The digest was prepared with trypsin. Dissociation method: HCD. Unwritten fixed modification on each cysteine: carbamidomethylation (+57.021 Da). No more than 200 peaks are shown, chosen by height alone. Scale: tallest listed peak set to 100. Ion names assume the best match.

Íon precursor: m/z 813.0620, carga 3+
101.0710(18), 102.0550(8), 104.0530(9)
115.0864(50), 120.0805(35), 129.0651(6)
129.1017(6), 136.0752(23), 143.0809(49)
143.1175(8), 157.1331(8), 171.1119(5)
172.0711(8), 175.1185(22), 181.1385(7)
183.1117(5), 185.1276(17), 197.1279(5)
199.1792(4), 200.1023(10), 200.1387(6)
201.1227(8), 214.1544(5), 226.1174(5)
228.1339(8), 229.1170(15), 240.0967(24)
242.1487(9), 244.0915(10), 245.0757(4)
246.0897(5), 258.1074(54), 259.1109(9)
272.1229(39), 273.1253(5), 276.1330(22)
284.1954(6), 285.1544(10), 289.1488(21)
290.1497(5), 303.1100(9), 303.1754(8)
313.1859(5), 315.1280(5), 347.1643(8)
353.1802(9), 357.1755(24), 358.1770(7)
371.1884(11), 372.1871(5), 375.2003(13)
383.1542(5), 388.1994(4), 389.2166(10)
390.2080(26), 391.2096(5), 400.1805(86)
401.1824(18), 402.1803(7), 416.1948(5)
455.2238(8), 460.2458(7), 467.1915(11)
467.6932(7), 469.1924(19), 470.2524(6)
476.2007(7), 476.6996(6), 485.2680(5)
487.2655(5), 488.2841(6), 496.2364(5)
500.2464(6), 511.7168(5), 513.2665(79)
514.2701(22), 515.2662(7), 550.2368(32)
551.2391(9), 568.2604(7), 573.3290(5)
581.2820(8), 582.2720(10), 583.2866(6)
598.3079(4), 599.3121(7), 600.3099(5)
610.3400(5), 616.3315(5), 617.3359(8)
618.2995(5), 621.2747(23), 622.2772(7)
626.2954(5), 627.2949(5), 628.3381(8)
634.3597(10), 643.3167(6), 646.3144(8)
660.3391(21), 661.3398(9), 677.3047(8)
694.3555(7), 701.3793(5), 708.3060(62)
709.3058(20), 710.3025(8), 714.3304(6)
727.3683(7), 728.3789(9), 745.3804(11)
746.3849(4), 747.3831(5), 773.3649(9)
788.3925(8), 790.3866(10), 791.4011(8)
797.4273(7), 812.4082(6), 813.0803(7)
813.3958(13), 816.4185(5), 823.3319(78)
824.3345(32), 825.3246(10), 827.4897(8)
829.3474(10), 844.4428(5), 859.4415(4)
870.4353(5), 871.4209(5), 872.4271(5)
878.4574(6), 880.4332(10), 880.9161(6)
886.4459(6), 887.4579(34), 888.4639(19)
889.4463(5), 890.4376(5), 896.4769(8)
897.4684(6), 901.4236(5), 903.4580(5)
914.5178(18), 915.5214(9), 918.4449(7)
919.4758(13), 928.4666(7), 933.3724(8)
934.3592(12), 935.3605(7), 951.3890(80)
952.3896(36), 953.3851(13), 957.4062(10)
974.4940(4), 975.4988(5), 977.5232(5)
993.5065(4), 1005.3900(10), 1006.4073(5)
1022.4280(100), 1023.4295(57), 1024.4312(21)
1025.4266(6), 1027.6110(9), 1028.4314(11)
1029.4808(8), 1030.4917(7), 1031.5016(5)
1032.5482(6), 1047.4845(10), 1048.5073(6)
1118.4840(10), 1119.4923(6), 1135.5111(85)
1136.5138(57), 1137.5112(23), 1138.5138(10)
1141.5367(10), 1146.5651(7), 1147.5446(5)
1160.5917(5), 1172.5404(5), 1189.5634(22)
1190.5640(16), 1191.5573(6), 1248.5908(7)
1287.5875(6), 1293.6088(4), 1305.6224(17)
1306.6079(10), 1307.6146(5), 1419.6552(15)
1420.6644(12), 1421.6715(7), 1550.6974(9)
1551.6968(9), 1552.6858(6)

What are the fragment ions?
y1 +R 175.1185, y2 +Q 303.1754, y3 +S 390.2080, y4 +C 550.2368, y5 +A 621.2747, y6 +S 708.3060, y7 +D 823.3319, y8 +Q 951.3890, y8 2+ 476.2007, y9 +A 1022.4280, y9 2+ 511.7168, y10 +L 1135.5111, y10 2+ 568.2604, y11 +I 1248.5908, y12 +G 1305.6224, y13 +N 1419.6552, y14 +M 1550.6974, b1 +(+43.01)-V 143.0809, b2 +E 272.1229, b3 +Q 400.1805, b4 +L 513.2665, b5 +F 660.3391, b6 +Q 788.3925, b7 +V 887.4579, b10 +MNG 1189.5634, y8-H2O 933.3724, y8-NH3 934.3592, y8-H2O 2+ 467.1915, y10-NH3 1118.4840, b3-NH3 383.1542, b4-NH3 496.2364, b7-NH3 870.4353, b10-NH3 1172.5404, a1 115.0864, a3 372.1871, a4 485.2680, int GI-CO 143.1175, int LA-CO 157.1331, int GI 171.1119, int NG 172.0711, int LA 185.1276, int AQ 200.1023, int QV-CO 200.1387, int QL-CO 214.1544, int QV 228.1339, int EQ-H2O 240.0967, int QL 242.1487, int QD 244.0915, int MN 246.0897, int EQ 258.1074, int FQ 276.1330, int GIL 284.1954, int NGI 285.1544, int MNG 303.1100, int LAQ 313.1859, int AQD 315.1280, int EQL-H2O 353.1802, int EQL 371.1884, int FQV 375.2003, int QLF 389.2166, int VMNG 402.1803, int MNGI 416.1948, int LFQV 488.2841, imm Q 101.0710, imm E 102.0550, imm M 104.0530, imm F 120.0805, int EQ iso1 259.1109, b2 iso1 273.1253, y3 iso1 391.2096, b3 iso1 401.1824, y8-H2O 2+ iso1 467.6932, y8 2+ iso1 476.6996, b4 iso1 514.2701, y4 iso1 551.2391, y5 iso1 622.2772, b5 iso1 661.3398, y6 iso1 709.3058, y7 iso1 824.3345, b7 iso1 888.4639, y8-NH3 iso1 935.3605, y8 iso1 952.3896, y8 iso2 953.3851, y9 iso1 1023.4295, y9 iso2 1024.4312, y9 iso3 1025.4266, y10-NH3 iso1 1119.4923, y10 iso1 1136.5138, y10 iso2 1137.5112, y10 iso3 1138.5138, b10 iso1 1190.5640, b10 iso2 1191.5573, y13 iso1 1420.6644, y13 iso2 1421.6715, y14 iso1 1551.6968

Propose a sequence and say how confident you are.
(+43.01)-VEQLFQVMNGILAQDSACSQR
Reliability: very likely, 90%

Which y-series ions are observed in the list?
y1, y2, y3, y4, y5, y6, y7, y8, y9, y10, y11, y12, y13 and y14.

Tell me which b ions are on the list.
b1, b2, b3, b4, b5, b6, b7 and b10.

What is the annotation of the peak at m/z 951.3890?
The peak at m/z 951.3890 is y8: the last 8 residues (QDSACSQR), charge 1+.